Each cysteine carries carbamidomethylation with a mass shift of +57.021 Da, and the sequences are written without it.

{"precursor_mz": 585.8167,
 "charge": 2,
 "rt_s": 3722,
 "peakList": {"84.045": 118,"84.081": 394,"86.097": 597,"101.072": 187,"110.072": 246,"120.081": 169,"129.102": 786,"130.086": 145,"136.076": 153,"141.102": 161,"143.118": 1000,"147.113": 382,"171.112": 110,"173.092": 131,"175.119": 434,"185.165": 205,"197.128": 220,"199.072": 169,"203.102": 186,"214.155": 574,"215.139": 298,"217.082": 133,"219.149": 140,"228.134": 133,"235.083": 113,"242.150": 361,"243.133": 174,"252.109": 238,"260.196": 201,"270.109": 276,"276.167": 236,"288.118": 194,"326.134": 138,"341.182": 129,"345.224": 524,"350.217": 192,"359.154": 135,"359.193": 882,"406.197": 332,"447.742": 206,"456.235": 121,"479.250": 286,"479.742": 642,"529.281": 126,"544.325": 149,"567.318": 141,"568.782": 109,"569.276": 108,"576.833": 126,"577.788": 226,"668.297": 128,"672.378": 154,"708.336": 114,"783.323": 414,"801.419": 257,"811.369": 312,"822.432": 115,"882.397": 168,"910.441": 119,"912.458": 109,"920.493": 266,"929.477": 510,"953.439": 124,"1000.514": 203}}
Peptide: VIHINM(ox)NSVK
Match probability: 0.90
Modifications: oxidation on M6
Formula: C50H87N15O15S
Mass error: -3.3 ppm
Share of listed intensity explained: 24%
Bond coverage: 4 of 9
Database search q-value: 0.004
Measured neutral mass: 1169.619 Da
Order not fixed by the main ion series: V1-I2, N5-V9
Labelled peaks:
m/z 129.102: y1-H2O
m/z 479.742: y8++
m/z 86.097: Imm-L/I
m/z 84.081: Imm-K-NH3
m/z 147.113: y1
m/z 110.072: Imm-H
m/z 447.742: y8-CH4SO++
m/z 185.165: a2
m/z 350.217: b3
m/z 130.086: y1-NH3
m/z 708.336: y6

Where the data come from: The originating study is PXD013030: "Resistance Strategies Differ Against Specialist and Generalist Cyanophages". Conditions of this sample: organism: Synechococcus; treatment: uninfected. Digest: trypsin. Run on Q Exactive, fragmented with HCD.